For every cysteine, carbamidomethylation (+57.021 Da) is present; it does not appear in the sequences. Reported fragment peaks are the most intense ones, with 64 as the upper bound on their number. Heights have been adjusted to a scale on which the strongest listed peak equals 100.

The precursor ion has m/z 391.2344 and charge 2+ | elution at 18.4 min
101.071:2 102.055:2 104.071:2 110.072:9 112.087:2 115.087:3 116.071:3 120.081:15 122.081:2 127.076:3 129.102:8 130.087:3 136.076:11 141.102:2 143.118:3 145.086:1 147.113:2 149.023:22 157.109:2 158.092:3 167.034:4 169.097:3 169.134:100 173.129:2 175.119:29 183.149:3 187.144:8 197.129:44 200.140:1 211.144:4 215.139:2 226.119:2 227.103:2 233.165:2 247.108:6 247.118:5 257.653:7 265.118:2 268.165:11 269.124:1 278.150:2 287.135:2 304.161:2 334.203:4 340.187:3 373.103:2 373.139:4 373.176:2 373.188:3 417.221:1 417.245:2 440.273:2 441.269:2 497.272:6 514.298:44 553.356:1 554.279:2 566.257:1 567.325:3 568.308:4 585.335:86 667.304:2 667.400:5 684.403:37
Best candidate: PVAPLER (firm, 99%)
PTMs: none
Formula: C35H60N10O10
Monoisotopic mass: 780.4494 Da
Mass error: +6.2 ppm
Cleavages seen: 6 of 6
Precursor neutral mass: 780.454 Da
Specificity: one end was not made by the enzyme
Ion assignments: 102.055 is imm E | 112.087 is imm R-NH3 | 141.102 is internal AP-CO | 157.109 is y1-H2O | 158.092 is y1-NH3 | 169.097 is internal AP | 169.134 is a2 | 175.119 is y1 | 183.149 is internal PL-CO | 197.129 is b2 | 211.144 is internal PL | 257.653 is y4²⁺ | 268.165 is b3 | 287.135 is y2-NH3 | 304.161 is y2 | 340.187 is internal PLE | 417.245 is y3 | 497.272 is y4-NH3 | 514.298 is y4 | 567.325 is y5-H2O | 568.308 is y5-NH3 | 585.335 is y5 | 684.403 is y6

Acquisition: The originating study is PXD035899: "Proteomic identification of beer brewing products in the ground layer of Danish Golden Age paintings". Conditions of this sample: material: painting ground layer (canvas). Cleaved with trypsin. Fragmentation by HCD; spectra measured on Q Exactive HF.